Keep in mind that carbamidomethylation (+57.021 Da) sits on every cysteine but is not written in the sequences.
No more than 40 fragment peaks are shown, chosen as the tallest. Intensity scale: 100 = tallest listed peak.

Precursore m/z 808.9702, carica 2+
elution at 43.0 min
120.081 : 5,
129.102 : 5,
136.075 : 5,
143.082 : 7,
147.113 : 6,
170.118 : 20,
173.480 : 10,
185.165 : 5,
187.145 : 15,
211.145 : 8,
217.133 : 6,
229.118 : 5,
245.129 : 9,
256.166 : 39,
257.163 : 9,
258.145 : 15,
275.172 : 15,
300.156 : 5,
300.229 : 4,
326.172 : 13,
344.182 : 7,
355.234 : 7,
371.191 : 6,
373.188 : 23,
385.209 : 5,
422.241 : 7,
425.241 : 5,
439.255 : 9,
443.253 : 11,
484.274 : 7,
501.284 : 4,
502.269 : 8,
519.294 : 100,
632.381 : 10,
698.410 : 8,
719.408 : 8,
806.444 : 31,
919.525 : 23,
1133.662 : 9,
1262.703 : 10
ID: AAIVEK(+86.04)LSSLPFQK - strong, 90%
Formula: C75H125N17O22
Theoretical neutral mass: 1615.9185 Da
Precursor error: +4.5 ppm
Matched intensity: 85%
Backbone bonds with an ion: 12 of 13
Neutral mass: 1615.926 Da
Ion assignments: 120.081: imm F | 129.102: y1-H2O | 143.082: b2 | 147.113: y1 | 211.145: int LP | 217.133: int PF-CO | 229.118: int VE | 245.129: int PF | 256.166: b3 | 257.163: y2-H2O | 258.145: y2-NH3 | 275.172: y2 | 326.172: int EK(+86.04)-H2O | 344.182: int EK(+86.04) | 355.234: b4 | 373.188: int PFQ | 385.209: int SSLP | 422.241: y3 | 425.241: int VEK(+86.04)-H2O | 443.253: int VEK(+86.04) | 484.274: b5 | 501.284: y4-H2O | 502.269: y4-NH3 | 519.294: y4 | 632.381: y5 | 698.410: b6 | 719.408: y6 | 806.444: y7 | 919.525: y8 | 1133.662: y9 | 1262.703: y10

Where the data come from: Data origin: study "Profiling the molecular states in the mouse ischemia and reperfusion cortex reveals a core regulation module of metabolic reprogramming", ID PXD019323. Biological source: Mus musculus. Protein digestion was performed with trypsin. Spectra from Q Exactive Plus, fragmentation method HCD.